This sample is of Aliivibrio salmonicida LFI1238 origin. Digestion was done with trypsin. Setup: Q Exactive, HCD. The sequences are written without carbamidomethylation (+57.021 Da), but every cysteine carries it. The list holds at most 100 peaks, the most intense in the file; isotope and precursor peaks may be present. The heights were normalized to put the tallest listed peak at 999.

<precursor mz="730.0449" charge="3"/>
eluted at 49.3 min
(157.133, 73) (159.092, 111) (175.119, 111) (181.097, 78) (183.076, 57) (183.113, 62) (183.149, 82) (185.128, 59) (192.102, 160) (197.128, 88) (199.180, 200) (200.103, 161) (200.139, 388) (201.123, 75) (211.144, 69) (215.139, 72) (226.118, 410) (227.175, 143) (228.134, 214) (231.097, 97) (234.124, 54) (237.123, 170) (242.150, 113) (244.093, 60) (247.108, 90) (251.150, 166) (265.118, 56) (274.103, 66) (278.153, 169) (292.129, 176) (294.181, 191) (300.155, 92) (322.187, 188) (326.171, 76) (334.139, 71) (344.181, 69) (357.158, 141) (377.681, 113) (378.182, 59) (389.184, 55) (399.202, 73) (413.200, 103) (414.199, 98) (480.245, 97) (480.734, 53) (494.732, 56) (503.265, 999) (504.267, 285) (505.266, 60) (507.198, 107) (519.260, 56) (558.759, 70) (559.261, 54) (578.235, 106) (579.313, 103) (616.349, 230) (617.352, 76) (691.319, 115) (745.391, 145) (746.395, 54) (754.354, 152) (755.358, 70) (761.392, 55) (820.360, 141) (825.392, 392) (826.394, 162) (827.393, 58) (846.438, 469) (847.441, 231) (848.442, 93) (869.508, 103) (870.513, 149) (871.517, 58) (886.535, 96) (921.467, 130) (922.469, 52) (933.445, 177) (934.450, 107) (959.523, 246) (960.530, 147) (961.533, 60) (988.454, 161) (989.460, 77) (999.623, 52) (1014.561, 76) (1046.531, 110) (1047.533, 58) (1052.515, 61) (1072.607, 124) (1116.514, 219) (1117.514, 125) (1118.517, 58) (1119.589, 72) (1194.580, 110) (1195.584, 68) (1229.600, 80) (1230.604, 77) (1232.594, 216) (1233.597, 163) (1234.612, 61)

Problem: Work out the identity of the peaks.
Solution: y2 at 278.15, y4 at 503.27, y5 at 616.35, y6 at 745.39, y7 at 846.44, y8 at 959.52, y9 at 1072.61, b2 at 251.15, b3 at 322.19, b7 at 754.35, b7++ at 377.68, b8 at 825.39, b8++ at 413.20, b9 at 988.45, b9++ at 494.73, b10 at 1116.51, b10++ at 558.76, b11 at 1229.60, y3-NH3 at 389.18, b8-CH4SO at 761.39, b10-CH4SO at 1052.52, internal ALG at 242.15, internal ITE-H2O at 326.17, internal ITE at 344.18, internal PQM at 357.16, b7++ iso1 at 378.18, y4 iso1 at 504.27, y4 iso2 at 505.27, b10++ iso1 at 559.26, y5 iso1 at 617.35, y6 iso1 at 746.40, b7 iso1 at 755.36, b8 iso1 at 826.39, b8 iso2 at 827.39, y7 iso1 at 847.44, y7 iso2 at 848.44, y8 iso1 at 960.53, y8 iso2 at 961.53, b9 iso1 at 989.46, b10 iso1 at 1117.51, b10 iso2 at 1118.52, b11 iso1 at 1230.60

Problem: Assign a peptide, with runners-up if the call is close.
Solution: LHALGM(+15.99)DAYQLITELPQMK
Probability correct: 99%
Next best: none close

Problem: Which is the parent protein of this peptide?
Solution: Penicillin-binding protein activator LpoA (lpoA, B6ELI5), residues 549 to 567.

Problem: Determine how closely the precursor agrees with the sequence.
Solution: The error is +2.8 ppm, given a calculated m/z of 730.0429.

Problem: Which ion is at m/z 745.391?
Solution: Ion y6 is the peak at m/z 745.391: the last 6 residues (ELPQMK), charge 1+.